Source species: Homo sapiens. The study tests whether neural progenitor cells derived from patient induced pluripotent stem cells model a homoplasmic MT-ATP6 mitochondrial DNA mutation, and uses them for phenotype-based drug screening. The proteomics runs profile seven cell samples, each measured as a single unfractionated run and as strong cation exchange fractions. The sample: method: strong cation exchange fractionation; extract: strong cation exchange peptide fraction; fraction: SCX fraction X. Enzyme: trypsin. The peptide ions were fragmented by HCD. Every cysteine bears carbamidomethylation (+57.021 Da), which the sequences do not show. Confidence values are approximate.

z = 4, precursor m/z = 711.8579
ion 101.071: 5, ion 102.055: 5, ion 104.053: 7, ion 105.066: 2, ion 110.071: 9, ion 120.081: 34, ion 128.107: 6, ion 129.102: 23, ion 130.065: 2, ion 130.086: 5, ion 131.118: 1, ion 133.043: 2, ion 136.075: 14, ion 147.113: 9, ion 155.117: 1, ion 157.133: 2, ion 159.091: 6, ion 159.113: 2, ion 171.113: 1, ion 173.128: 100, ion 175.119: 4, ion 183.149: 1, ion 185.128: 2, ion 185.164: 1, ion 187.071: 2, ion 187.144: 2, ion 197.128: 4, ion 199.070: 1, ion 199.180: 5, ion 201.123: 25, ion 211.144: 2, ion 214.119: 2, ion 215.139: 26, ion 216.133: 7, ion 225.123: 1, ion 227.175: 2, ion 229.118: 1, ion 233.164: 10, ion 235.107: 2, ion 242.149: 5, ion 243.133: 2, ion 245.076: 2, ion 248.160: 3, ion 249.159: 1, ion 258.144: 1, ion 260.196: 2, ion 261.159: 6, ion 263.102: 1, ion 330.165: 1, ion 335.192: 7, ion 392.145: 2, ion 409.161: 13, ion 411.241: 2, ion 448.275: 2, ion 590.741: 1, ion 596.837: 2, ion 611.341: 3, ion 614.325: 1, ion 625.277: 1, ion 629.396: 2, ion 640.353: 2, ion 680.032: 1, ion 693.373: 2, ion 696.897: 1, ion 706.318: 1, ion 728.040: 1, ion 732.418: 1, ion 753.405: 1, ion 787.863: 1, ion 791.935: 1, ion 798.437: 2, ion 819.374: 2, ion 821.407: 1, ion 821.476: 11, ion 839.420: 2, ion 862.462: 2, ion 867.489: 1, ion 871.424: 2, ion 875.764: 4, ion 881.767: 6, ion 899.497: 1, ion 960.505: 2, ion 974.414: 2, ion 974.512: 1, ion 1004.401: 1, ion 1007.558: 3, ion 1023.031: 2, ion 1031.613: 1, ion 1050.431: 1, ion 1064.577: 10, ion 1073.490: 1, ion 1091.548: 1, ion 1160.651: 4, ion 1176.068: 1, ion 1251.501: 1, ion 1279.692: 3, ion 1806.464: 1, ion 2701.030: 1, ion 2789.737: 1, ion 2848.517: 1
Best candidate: SIEDFAHSSFQMALSKGWPLYLSTK at M+1 (90%)
Mods: none; Elemental formula: C131H195N31O38S; Intensity explained: 73%; Bond coverage: 16 of 24
Assigned peaks: Q immonium (101.07); E immonium (102.06); M immonium (104.05); H immonium (110.07); F immonium (120.08); y_1-H2O (129.10); y_1-NH3 (130.09); Y immonium (136.08); y_1 (147.11); int AL-CO (157.13); W immonium (159.09); a_2 (173.13); int PL-CO (183.15); int AL (185.13); b_2 (201.12); int PL (211.14); int IE-CO (215.14); int SK (216.13); int IE-H2O (225.12); int SF (235.11); int IE (243.13); int ED (245.08); y_2 (248.16); int DF (263.10); b_3 (330.17); y_3 (335.19); int EDF (392.15); y_7 2+ (411.24); y_4 (448.28); y_10 2+ (596.84); y_5 (611.34); b_11 2+ (625.28); y_11 2+ (640.35); y_12 2+ (696.90); y_13 2+ (732.42); y_7 (821.48); y_23 3+ (881.77); b_9 (974.41); y_8 (1007.56); y_9 (1064.58); y_11 (1279.69)